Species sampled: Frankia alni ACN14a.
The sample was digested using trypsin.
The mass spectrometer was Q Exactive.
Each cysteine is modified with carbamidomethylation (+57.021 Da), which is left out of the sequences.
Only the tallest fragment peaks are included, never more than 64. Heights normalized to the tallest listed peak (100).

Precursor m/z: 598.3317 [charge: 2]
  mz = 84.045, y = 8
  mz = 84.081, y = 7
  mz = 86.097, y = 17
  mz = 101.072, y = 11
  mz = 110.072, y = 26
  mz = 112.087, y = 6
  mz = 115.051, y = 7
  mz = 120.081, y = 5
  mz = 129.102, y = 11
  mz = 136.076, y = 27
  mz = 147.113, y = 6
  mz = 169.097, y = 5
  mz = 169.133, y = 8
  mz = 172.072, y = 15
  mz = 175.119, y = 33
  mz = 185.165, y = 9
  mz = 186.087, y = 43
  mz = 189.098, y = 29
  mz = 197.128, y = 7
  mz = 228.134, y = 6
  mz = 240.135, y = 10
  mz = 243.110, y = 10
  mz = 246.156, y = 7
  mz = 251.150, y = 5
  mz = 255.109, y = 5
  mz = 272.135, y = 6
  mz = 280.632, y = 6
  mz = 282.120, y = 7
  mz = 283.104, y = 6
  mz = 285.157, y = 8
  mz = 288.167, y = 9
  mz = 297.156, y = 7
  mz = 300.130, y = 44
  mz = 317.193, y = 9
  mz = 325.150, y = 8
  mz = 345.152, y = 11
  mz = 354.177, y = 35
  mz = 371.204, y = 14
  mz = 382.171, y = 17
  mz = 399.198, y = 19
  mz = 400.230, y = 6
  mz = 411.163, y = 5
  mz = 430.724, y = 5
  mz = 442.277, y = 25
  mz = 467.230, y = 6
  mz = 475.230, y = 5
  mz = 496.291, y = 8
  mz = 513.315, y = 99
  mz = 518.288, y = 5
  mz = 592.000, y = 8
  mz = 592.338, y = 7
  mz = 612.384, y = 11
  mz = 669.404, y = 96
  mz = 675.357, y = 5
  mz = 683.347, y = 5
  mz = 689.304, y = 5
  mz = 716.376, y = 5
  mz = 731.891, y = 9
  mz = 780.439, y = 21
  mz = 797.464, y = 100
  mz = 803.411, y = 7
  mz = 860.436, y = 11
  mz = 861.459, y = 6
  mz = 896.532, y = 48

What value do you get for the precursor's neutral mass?
The value is 1194.649 Da, the product of (m/z − 1.00728) and 2.

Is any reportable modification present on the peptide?
No, there is none to report.

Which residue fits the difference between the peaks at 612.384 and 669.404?
The interval measures 57.020 and matches glycine (G), residue mass 57.021.

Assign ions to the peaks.
175.119 is y1 +R; 246.156 is y2 +A; 317.193 is y3 +A; 513.315 is y5 +PV; 612.384 is y6 +V; 669.404 is y7 +G; 797.464 is y8 +Q; 896.532 is y9 +V; 115.051 is b2 +GG; 172.072 is b3 +G; 300.130 is b4 +Q; 399.198 is b5 +V; 683.347 is b8 +QGV; 496.291 is y5-NH3; 780.439 is y8-NH3; 282.120 is b4-H2O; 283.104 is b4-NH3; 382.171 is b5-NH3; 861.459 is b10-H2O; 272.135 is a4; 371.204 is a5; 169.133 is int(VP-CO); 186.087 is int(GQ); 197.128 is int(VP); 228.134 is int(QV); 243.110 is int(GGQ); 285.157 is int(GQV); 84.045 is imm. Q-NH3; 101.072 is imm. Q; 112.087 is imm. R-NH3

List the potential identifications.
GGGQVQGVPVAAR, 0.99

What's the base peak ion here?
m/z 797.464, ion y8, the last 8 residues (QGVPVAAR), charge 1+.